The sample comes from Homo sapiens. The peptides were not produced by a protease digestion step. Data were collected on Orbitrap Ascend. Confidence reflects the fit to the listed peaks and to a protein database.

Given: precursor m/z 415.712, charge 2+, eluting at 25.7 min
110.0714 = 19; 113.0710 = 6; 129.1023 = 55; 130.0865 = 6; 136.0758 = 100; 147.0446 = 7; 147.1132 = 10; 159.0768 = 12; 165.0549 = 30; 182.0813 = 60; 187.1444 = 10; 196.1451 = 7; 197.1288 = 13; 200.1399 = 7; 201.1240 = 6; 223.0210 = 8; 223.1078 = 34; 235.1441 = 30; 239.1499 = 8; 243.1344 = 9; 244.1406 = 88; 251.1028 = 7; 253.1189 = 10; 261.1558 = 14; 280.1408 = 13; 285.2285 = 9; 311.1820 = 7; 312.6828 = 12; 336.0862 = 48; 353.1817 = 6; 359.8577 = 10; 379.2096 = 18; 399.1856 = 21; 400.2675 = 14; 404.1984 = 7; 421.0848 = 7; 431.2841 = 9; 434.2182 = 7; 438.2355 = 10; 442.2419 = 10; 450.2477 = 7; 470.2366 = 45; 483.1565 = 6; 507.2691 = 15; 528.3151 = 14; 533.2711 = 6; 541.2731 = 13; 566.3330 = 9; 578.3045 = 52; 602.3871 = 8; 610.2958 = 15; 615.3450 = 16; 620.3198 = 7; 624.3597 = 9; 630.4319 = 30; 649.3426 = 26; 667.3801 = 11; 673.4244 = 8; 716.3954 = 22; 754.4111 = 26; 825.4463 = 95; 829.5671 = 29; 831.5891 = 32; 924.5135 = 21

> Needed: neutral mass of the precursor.
In daltons, 829.409, from (m/z − 1.00728) × 2.

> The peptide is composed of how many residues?
Its length is 9 residues.

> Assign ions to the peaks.
136.0758 is imm(Y); 182.0813 is y1; 578.3045 is b7; 649.3426 is b8; 110.0714 is imm(H); 379.2096 is b4; 507.2691 is b6; 280.1408 is b3; 253.1189 is y2; 450.2477 is b5

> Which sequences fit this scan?
AAHVAGAAY
P(correct): 0.99
Probable second peptide in the scan: ASYVASTKYQK, charge 3, m/z 415.89; its peaks: 147.1132 is y1; 159.0768 is b2; 438.2355 is y3; 566.3330 is y4; 667.3801 is y5; 754.4111 is y6; 825.4463 is y7; 924.5135 is y8